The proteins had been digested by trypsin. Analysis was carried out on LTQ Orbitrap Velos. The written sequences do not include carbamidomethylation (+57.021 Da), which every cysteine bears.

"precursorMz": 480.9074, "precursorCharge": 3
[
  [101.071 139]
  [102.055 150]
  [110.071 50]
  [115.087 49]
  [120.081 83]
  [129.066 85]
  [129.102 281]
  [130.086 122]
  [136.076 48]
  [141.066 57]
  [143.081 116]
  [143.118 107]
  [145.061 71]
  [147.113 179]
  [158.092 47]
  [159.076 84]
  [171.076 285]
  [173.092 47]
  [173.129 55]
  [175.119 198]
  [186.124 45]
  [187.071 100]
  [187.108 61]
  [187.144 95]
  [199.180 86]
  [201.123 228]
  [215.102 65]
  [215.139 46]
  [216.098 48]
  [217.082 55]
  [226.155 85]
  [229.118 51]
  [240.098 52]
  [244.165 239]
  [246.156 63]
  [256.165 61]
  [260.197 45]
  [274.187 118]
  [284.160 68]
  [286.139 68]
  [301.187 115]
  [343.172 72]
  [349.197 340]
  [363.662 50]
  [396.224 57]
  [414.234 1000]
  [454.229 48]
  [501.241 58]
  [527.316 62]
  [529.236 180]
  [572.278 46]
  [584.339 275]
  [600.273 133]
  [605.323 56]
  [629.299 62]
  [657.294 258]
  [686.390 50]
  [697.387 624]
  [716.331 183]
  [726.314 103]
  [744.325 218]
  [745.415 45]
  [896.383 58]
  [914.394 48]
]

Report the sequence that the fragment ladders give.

The precursor at m/z 480.9074, charge 3+, has a neutral mass of 1439.700 Da.

y series, reading in from the C-terminus, initial value water plus a proton (19.018):
y1 147.113: +128.095 = K
y2 244.165: +97.052 = P
y3 301.187: +57.022 = G
y4 414.234: +113.047 = P(+15.99)
y5 527.316: +113.082 = L/I
y6 584.339: +57.023 = G
y7 697.387: +113.048 = P(+15.99)
Final y -> MH+: 743.32 = residues left unassigned

b ladder from the N-terminus, baseline proton = 1.007:
b? 187.071: +186.064 = maybe W, or A + D, or E + G; order not shown
b? 343.172: +156.101 = R
b? 529.236: +186.064 = maybe W, or A + D, or E + G; order not shown
b? 600.273: +71.037 = A
b? 657.294: +57.021 = G
b? 744.325: +87.031 = S
b? 914.394: +170.069 = residues left unassigned

Putting the steps together: <186.064>R<186.064>AGSP(+15.99)GLP(+15.99)GPK. This is not a full sequence. I and L are not distinguished.

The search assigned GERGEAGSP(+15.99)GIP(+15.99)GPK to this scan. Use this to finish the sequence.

GE weighs 186.064, for the gap of 186.064.
GE weighs 186.064, for the gap of 186.064.
Peptide mass: 1439.700 Da (calculated).

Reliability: 90%
Ions assigned: int(AG-CO) = 101.071 | imm. E = 102.055 | int(AG) = 129.066 | y1-H2O = 129.102 | y1-NH3 = 130.086 | int(P(+15.99)G-CO) = 143.081 | int(GS) = 145.061 | y1 = 147.113 | a2 = 159.076 | int(P(+15.99)G) = 171.076 | b2 = 187.071 | int(AGS) = 216.098 | y2-H2O = 226.155 | y2 = 244.165 | y3-NH3 = 284.160 | y3 = 301.187 | b3 = 343.172 | y7++ = 349.197 | b8-H2O++ = 363.662 | y4-H2O = 396.224 | y4 = 414.234 | int(P(+15.99)GIP(+15.99)G) = 454.229 | a5 = 501.241 | y5 = 527.316 | b5 = 529.236 | a6 = 572.278 | y6 = 584.339 | b6 = 600.273 | a7 = 629.299 | b7 = 657.294 | y7 = 697.387 | a8 = 716.331 | b8-H2O = 726.314 | b8 = 744.325 | b10-H2O = 896.383 | b10 = 914.394